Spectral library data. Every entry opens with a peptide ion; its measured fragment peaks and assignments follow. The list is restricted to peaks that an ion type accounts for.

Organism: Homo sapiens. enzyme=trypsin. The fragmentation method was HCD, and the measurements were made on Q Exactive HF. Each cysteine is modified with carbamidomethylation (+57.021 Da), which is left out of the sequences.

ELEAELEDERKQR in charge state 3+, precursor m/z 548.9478
175.119=179 <y1>
201.087=141 <internal-EA>
215.139=635 <a2>
225.123=279 <b2-18>
243.134=174 <b2>
294.189=81 <y4(2+)>
354.166=223 <b3-18>
358.712=495 <y5(2+)>
416.224=87 <y6(2+)>
425.205=57 <b4-18>
480.745=63 <y7(2+)>
537.289=211 <y8(2+)>
592.806=188 <y9-18(2+)>
601.810=408 <y9(2+)>
628.815=71 <y10-17(2+)>
637.329=999 <y10(2+)>
692.843=424 <y11-18(2+)>
701.850=845 <y11(2+)>
758.397=88 <y12(2+)>
814.416=71 <y6-17>
Estimated probability: 99%